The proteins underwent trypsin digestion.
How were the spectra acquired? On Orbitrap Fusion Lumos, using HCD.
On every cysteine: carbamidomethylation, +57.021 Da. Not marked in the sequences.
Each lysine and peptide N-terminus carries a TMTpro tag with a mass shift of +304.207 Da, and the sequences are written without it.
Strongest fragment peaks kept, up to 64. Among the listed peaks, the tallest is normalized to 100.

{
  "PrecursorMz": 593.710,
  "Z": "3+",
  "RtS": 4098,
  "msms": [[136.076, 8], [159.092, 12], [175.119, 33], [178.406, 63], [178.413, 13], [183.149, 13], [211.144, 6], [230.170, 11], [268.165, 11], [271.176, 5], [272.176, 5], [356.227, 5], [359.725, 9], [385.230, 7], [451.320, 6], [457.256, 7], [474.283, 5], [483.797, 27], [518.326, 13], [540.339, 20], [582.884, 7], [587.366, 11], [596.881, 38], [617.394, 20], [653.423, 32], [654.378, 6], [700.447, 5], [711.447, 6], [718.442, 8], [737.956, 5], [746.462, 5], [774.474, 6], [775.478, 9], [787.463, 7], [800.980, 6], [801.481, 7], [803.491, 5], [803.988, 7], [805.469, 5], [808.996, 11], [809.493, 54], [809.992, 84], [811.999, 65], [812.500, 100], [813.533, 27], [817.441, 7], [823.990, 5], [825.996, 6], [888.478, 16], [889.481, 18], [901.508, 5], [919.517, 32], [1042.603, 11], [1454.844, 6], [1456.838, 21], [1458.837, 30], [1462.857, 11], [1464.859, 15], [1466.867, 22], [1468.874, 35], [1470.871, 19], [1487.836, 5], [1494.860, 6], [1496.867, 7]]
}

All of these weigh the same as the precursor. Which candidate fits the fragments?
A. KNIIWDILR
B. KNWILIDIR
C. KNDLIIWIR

Select C (KNDLIIWIR). A count of matched b and y ions gives 3 for A, 3 for B and 11 for C.

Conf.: 0.99
What each peak is:
- 175.119: y1
- 474.283: y3
- 587.366: y4
- 700.447: y5
- 813.533: y6
- 1042.603: y8
- 483.797: b3^2
- 540.339: b4^2
- 596.881: b5^2
- 653.423: b6^2
- 746.462: b7^2
- 271.176: y2-17
- 457.256: y3-17
- 737.956: b7-17^2
- 159.092: W immonium